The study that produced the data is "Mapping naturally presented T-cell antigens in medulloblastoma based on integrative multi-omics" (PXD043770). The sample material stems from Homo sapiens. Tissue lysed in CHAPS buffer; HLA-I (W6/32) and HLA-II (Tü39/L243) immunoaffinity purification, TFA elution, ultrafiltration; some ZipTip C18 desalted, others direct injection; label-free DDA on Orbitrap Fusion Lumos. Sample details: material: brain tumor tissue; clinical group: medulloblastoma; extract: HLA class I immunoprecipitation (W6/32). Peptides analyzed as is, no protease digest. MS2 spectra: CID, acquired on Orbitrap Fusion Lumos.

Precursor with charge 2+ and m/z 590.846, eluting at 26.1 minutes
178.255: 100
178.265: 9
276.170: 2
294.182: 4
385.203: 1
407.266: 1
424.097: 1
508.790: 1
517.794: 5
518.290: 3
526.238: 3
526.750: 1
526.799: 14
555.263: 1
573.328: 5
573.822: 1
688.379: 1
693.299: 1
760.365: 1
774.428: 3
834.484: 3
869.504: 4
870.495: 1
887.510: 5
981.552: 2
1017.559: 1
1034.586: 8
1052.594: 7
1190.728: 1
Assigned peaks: y9(2+) = 526.799, b9 = 1034.586, y9 = 1052.594, b9(2+) = 517.794, b8 = 887.510, b8-18 = 869.504, y2 = 294.182, b7 = 774.428, y7 = 834.484, y9-17(2+) = 518.290, y8 = 981.552, y2-18 = 276.170, y3 = 407.266, b9-17 = 1017.559, b9-18(2+) = 508.790
Best match: KAFNQGKIFK 99%
Mods: none
Chemical formula: C56H89N15O13
Theoretical neutral mass: 1179.6764 Da
Share of listed intensity explained: 33%
Cleavages seen: 6 of 9
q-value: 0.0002
Protein: Elongation factor 1-gamma (EEF1G, P26641)
Location: 428-437
Protein's organism: Homo sapiens